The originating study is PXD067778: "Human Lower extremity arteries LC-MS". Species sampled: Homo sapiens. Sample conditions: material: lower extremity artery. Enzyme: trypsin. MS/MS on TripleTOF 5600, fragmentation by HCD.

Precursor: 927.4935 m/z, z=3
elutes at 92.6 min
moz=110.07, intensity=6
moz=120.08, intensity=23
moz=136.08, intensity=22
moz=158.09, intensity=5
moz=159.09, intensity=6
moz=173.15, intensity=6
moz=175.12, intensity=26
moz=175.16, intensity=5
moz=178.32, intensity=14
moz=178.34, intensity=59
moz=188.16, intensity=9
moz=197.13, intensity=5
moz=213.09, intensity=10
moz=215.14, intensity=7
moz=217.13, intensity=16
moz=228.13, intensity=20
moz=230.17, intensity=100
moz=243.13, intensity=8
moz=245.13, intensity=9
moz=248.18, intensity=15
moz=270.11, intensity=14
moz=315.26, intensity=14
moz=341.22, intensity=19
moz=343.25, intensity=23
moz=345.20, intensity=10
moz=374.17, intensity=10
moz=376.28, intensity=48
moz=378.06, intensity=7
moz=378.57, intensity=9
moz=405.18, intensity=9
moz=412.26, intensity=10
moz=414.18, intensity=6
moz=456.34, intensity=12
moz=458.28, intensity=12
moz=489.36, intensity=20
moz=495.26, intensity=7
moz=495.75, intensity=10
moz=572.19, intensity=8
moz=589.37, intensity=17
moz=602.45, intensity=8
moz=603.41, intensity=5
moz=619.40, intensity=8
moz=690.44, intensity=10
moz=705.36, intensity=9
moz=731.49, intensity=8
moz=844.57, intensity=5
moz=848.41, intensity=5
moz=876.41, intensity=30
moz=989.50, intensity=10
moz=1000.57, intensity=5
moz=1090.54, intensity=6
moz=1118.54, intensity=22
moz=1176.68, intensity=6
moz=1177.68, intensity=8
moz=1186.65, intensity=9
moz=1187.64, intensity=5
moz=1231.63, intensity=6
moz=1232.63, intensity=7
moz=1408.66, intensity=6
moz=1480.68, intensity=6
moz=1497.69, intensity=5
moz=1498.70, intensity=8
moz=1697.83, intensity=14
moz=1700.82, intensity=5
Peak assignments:
120.08 immonium F
230.17 whole tag
315.26 a1
343.25 b1
374.17 internal PFE
376.28 y1
458.28 b2
489.36 y2
603.41 y3
690.44 y4
705.36 b4
848.41 a6
876.41 b6
989.50 b7
1090.54 a8
1118.54 b8
1176.68 y8
1177.68 y8 13C
1231.63 b9
1232.63 b9 13C
ID: [TMT6plex]-LDC[Carbamidomethyl]SGNLELMELPFELSNLK[TMT6plex] (confidence 99%)
Molecular formula: C117[13C]8H204N26[15N]2O38S2; Precursor error: +1.6 ppm; Share of listed intensity explained: 44%; From protein: Leucine-rich repeat-containing protein 2 (LRRC2, Q9BYS8); Protein positions: 195-214; Taxon: Homo sapiens; Neutral mass: 2779.459 Da; Residues the ladder does not order: C3-S4, G5-N6, M10-L12, P13-L16